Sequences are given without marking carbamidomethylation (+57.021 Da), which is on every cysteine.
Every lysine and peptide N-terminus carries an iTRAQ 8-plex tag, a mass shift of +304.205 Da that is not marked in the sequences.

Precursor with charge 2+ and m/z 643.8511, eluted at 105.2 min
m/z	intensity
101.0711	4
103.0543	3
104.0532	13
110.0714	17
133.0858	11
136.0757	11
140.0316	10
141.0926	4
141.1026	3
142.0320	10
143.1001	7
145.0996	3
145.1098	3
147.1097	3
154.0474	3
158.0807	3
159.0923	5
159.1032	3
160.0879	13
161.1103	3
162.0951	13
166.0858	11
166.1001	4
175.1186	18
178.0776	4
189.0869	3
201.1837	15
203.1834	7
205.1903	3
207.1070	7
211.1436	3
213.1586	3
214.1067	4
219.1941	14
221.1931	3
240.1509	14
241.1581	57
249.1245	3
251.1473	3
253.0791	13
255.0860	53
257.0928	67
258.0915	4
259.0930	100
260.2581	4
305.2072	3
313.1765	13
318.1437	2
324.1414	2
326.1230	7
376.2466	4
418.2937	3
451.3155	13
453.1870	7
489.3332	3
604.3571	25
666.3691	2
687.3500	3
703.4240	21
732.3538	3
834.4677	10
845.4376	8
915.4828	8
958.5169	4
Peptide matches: {"ALDVMVSTF": "70%", "another sequence or form": "30%"}
Annotation: 104.0532 = imm. M | 166.0858 = y1 | 249.1245 = y2-H2O | 376.2466 = b1 | 489.3332 = b2 | 604.3571 = b3 | 703.4240 = b4 | 834.4677 = b5

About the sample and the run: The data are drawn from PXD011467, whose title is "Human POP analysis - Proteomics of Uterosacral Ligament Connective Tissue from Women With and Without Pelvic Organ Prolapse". The specimen is from Homo sapiens. Recorded for this sample: material: uterosacral ligament connective tissue. Enzymatic digestion was performed using trypsin. Measurements were performed with Q Exactive as the instrument.